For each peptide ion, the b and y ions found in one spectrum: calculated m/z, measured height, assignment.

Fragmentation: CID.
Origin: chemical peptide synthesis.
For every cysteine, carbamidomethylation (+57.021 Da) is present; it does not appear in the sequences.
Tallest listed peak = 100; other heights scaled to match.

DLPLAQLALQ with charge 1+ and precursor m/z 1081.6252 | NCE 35
326.17 1 b(3)
331.20 1 y(3)
439.26 1 b(4)
444.28 1 y(4)
510.29 1 b(5)
572.34 2 y(5)
638.35 3 b(6)
643.38 1 y(6)
751.43 13 b(7)
756.46 1 y(7)
822.47 36 b(8)
853.51 18 y(8)
935.56 100 b(9)
966.60 1 y(9)

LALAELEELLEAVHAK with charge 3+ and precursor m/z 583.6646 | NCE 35
185.13 25 b(2)
218.15 1 y(2)
298.21 11 b(3)
327.68 1 y(6)^2
355.21 5 y(3)
369.25 5 b(4)
384.22 1 y(7)^2
440.77 1 y(8)^2
454.28 6 y(4)
498.29 4 b(5)
505.29 2 y(9)^2
525.31 6 y(5)
569.81 7 y(10)^2
611.38 2 b(6)
626.35 10 y(11)^2
654.36 8 y(6)
690.87 34 y(12)^2
726.39 94 y(13)^2
740.42 1 b(7)
766.42 1 b(14)^2
767.44 6 y(7)
801.94 1 b(15)^2
818.45 100 y(15)^2
869.46 3 b(8)
880.53 2 y(8)
982.55 4 b(9)
1009.57 1 y(9)
1095.63 1 b(10)
1138.61 1 y(10)
1224.67 1 b(11)
1251.69 1 y(11)
1295.71 1 b(12)
1380.74 1 y(12)
1394.78 1 b(13)

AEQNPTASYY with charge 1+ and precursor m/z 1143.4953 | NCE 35
329.15 1 b(3)
345.14 1 y(2)
432.18 1 y(3)
443.19 3 b(4)
503.21 1 y(4)
540.24 1 b(5)
604.26 1 y(5)
641.29 9 b(6)
701.31 69 y(6)
712.33 50 b(7)
799.36 43 b(8)
815.36 13 y(7)
943.42 8 y(8)
962.42 100 b(9)
1072.46 1 y(9)

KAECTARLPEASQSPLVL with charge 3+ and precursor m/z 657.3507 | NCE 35
200.14 1 b(2)
231.17 3 y(2)
329.18 1 b(3)
331.15 1 b(6)^2
344.25 1 y(3)
409.20 1 b(7)^2
441.31 7 y(4)
465.74 1 b(8)^2
489.21 1 b(4)
514.27 1 b(9)^2
528.34 2 y(5)
578.79 2 b(10)^2
590.26 1 b(5)
657.83 1 b(12)^2
661.30 1 b(6)
721.86 6 b(13)^2
741.42 1 y(14)^2
743.43 1 y(7)
765.37 20 b(14)^2
813.90 1 b(15)^2
814.47 1 y(8)
817.40 1 b(7)
870.44 100 b(16)^2
919.98 56 b(17)^2
930.48 1 b(8)
943.51 1 y(9)
1027.54 1 b(9)
1040.56 1 y(10)
1153.65 1 y(11)